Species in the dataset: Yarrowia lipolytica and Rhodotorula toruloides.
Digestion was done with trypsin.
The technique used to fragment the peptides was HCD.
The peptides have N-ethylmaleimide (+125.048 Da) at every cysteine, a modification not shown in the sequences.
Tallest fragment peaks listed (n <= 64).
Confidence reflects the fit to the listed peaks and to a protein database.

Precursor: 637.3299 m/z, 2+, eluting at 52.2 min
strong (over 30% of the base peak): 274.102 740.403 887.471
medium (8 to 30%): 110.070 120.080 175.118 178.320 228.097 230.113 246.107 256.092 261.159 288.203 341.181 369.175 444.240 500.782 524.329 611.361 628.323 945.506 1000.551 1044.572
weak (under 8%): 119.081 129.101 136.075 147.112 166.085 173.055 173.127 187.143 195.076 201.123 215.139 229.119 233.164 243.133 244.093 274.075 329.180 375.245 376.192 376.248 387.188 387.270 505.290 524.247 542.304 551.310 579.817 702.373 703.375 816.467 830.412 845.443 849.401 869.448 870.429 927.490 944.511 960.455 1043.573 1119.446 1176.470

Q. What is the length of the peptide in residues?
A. The peptide is 11 residues long.

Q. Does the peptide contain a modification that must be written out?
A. No modifications to list.

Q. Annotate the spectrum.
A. y1 at 175.12; y2 at 288.20; y3 at 387.27; y4 at 524.33; y5 at 611.36; y6 at 740.40; y7 at 887.47; y7^2 at 444.24; y8 at 1000.55; y8^2 at 500.78; y9^2 at 551.31; y10^2 at 579.82; b2 at 173.06; b3 at 274.10; b4 at 387.19; y9-18^2 at 542.30; b3-18 at 256.09; b4-18 at 369.18; a3 at 246.11; parent-18^2 at 628.32; int TI-28 at 187.14; int TI at 215.14; int IF-28 at 233.16; int IF at 261.16; imm. H at 110.07; imm. F at 120.08

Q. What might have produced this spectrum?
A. DGTIFESHVLR
Match confidence: confident
Other possibilities: nothing close

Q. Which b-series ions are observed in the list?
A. b2, b3 and b4.

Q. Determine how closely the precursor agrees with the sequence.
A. Calculated m/z 637.3304 implies an error of -0.8 ppm.

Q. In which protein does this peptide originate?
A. non-specific serine/threonine protein kinase (RHTO0S_11e05644g, A0A061B902, Rhodotorula toruloides), residues 1307 to 1317 (shared; other genes: 2).